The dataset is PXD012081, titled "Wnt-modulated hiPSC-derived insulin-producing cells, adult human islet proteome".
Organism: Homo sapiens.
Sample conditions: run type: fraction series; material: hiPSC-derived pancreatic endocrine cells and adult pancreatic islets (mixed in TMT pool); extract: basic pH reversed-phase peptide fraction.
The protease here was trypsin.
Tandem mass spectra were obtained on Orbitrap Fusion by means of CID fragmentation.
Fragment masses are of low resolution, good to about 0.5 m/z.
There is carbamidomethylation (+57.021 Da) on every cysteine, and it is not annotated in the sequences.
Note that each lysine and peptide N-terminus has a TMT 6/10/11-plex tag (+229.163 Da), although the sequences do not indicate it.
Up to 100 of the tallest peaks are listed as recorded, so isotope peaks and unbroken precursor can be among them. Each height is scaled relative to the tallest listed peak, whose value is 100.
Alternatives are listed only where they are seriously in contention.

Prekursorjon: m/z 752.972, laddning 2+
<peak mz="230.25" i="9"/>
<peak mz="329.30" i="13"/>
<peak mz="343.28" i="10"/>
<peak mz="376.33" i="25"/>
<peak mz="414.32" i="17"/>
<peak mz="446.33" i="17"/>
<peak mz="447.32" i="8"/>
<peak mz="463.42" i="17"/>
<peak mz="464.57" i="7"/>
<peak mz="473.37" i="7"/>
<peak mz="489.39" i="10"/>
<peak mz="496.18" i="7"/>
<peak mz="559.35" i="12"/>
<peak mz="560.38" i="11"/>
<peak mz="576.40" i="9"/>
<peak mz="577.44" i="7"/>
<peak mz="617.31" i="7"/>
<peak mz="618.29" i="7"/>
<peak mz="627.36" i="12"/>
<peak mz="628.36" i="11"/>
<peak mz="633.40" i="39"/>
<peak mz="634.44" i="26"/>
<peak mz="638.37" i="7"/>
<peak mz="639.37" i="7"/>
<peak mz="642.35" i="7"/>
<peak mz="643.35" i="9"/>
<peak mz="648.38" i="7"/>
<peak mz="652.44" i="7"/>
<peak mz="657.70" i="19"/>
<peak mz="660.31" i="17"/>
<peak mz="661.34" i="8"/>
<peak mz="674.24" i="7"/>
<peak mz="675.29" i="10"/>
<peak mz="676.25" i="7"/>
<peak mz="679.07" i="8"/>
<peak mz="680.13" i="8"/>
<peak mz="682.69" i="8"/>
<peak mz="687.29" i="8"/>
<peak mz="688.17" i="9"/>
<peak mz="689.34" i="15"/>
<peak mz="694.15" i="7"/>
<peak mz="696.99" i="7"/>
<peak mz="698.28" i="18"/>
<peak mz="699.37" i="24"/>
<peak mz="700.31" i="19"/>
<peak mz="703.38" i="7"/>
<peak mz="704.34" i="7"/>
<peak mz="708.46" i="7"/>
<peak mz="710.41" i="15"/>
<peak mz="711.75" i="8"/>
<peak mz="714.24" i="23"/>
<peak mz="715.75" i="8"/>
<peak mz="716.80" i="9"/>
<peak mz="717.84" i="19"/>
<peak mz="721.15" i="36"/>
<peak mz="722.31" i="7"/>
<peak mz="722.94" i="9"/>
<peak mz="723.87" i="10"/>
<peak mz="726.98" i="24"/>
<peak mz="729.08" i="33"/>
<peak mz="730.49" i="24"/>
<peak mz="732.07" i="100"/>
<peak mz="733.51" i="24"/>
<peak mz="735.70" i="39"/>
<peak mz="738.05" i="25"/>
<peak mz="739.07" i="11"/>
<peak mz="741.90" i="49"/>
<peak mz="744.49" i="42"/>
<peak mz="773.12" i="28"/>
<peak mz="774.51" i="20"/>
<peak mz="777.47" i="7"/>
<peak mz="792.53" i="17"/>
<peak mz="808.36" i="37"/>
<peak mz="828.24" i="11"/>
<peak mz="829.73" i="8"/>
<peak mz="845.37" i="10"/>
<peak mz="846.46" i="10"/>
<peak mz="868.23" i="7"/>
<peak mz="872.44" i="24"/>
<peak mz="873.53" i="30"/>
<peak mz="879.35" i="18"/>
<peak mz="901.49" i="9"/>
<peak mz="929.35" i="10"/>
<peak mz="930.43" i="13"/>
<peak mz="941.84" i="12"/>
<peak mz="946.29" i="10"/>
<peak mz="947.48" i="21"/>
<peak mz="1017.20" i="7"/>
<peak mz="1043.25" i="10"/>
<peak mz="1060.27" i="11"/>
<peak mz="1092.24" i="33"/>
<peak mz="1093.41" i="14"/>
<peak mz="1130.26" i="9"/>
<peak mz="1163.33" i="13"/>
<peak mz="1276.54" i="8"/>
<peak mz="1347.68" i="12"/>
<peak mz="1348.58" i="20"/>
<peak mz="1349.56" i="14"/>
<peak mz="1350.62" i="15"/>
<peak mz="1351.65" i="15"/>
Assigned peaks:
y1 +K	376.33
y2 +S	463.42
y3 +I	576.40
y4 +G	633.40
y5 +V	732.07
y6 +L	845.37
b3 +SEI	559.35
b4 +T	660.31
b6 +LV	872.44
b7 +G	929.35
b4-H2O	642.35
b2 or y2-NH3	446.33
y2 isotope	464.57
b4 isotope	661.34
Likeliest peptide: SEITLVGISK, probability 99%
Modified residues: only the fixed ones
Theoretical neutral mass: 1503.9278 Da
Share of listed intensity explained: 20%
Protein match: Putative RNA polymerase II subunit B1 CTD phosphatase RPAP2 (RPAP2, Q8IXW5)
Position in protein: 322-331
Protein's organism: Homo sapiens
Measured neutral mass: 1503.929 Da